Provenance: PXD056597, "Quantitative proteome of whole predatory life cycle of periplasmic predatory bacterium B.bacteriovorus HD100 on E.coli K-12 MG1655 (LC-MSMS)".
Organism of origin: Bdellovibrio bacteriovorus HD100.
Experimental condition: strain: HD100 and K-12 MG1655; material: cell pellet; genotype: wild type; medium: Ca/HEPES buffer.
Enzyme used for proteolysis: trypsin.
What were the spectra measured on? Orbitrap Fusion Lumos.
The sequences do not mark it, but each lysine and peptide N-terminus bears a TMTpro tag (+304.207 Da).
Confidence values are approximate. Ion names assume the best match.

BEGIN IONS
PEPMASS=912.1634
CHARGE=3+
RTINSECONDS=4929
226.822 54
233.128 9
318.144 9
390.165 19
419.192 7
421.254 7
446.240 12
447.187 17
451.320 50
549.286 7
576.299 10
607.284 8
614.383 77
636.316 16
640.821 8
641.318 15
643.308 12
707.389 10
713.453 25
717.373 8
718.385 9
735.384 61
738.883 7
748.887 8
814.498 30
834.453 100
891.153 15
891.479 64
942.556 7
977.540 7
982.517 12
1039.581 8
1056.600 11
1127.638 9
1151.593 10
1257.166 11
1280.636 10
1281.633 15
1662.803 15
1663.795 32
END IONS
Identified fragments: y1 +K (451.320) | y2 +Y (614.383) | y3 +V (713.453) | y4 +T (814.498) | y5 +Q (942.556) | y6 +N (1056.600) | y7 +A (1127.638) | b2 +DE (549.286) | b3 +S (636.316) | b4 +V (735.384) | b5 +V (834.453) | b6 +G (891.479) | b8 +PY (1151.593) | b9 +E (1280.636) | y6-NH3 (1039.581) | b4-H2O (717.373) | a4 (707.389) | internal GPY (318.144) | internal PYE (390.165) | internal GPYE (447.187) | b9 isotope (1281.633)
Putative peptide: DESVVGPYELTLANQTVYK
Est. probability: 99%
PTMs: only the fixed ones; Theoretical neutral mass: 2733.4722 Da; Error: -1.4 ppm; Matched intensity: 69%; Bond coverage: 14 of 18; Measured neutral mass: 2733.468 Da